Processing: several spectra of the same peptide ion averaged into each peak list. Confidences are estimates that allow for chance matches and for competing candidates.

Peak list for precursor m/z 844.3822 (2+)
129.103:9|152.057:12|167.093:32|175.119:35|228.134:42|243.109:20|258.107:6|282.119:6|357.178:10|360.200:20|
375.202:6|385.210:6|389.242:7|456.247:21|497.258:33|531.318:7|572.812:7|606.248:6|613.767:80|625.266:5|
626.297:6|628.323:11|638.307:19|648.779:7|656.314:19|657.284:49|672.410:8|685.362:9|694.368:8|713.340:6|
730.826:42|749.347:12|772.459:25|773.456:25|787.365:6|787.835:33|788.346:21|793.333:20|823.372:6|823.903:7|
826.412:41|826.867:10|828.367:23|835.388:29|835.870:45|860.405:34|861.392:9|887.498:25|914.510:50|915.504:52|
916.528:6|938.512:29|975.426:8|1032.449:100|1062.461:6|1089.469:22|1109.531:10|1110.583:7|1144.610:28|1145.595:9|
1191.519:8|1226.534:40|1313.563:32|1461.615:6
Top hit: LNFSH[+57.0215]GDYAEHGQR
Certainty: confident
Runners-up: none close
Modified residues: carbamidomethylation on H5
Chemical formula: C72H102N24O24
Monoisotopic mass: 1686.7499 Da
Bond coverage: 11 of 13
Source protein: Pyruvate kinase I (pykF, P0AD61)
Position in protein: 33-46
Residues whose order the peaks leave open: Y8-A9, G12-Q13
Interpreted peaks: {"y9": 1032.449, "y10^2+": 613.767, "y11^2+": 657.284, "p-NH3^2+": 835.870, "y12^2+": 730.826, "b2": 228.134, "y10": 1226.534, "y1": 175.119, "y7": 860.405, "y4": 497.258, "y13^2+": 787.835, "y11": 1313.563, "p-H2O^2+": 835.388, "b7": 828.367, "y13^2+ M+1": 788.346, "y3": 360.200, "b5": 656.314, "b5-H2O": 638.307, "a5": 628.323, "y8": 975.426, "b10": 1191.519, "y11-NH3^2+": 648.779, "b6": 713.340, "y5": 626.297, "b3": 375.202, "b9": 1062.461, "int(SH[+57.0215])": 282.119}

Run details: The sample was prepared from Escherichia coli. Spectra were acquired by HCD fragmentation.